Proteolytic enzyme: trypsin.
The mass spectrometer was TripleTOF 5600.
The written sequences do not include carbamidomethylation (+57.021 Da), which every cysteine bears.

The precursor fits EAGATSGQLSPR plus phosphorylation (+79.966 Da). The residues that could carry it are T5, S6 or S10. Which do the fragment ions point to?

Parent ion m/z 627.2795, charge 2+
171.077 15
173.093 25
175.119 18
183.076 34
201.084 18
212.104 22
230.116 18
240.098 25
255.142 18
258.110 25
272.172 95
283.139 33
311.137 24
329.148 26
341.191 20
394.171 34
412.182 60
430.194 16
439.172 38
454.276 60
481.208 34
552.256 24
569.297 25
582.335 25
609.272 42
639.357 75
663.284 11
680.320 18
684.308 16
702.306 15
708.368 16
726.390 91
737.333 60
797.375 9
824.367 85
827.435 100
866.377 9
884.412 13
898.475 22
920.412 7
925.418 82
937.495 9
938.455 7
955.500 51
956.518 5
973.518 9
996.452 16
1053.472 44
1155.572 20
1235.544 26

Putting the modification on S10 matches y_3 at 439.172, y_4 at 552.256 and y_6 at 737.333; putting it on S6 does not. Checked against y_3 at 439.172, y_6 at 737.333 and y_7 at 824.367: S10 fits, no fit for T5. S10 bears the modification, and the peptide is EAGATSGQLS[Phospho]PR.

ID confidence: 99%
Peak annotations: 173.093 [a_2], 175.119 [y_1], 183.076 [b_2-H2O], 201.084 [b_2], 230.116 [a_3], 240.098 [b_3-H2O], 255.142 [y_2-NH3], 258.110 [b_3], 272.172 [y_2], 311.137 [b_4-H2O], 329.148 [b_4], 341.191 [y_3-H3PO4], 412.182 [b_5-H2O], 430.194 [b_5], 439.172 [y_3], 454.276 [y_4-H3PO4], 552.256 [y_4], 582.335 [y_5-H3PO4], 639.357 [y_6-H3PO4], 663.284 [y_5-NH3], 680.320 [y_5], 702.306 [b_8], 726.390 [y_7-H3PO4], 737.333 [y_6], 797.375 [b_9-H2O], 824.367 [y_7], 827.435 [y_8-H3PO4], 884.412 [b_10-H3PO4], 898.475 [y_9-H3PO4], 925.418 [y_8], 955.500 [y_10-H3PO4], 996.452 [y_9], 1053.472 [y_10]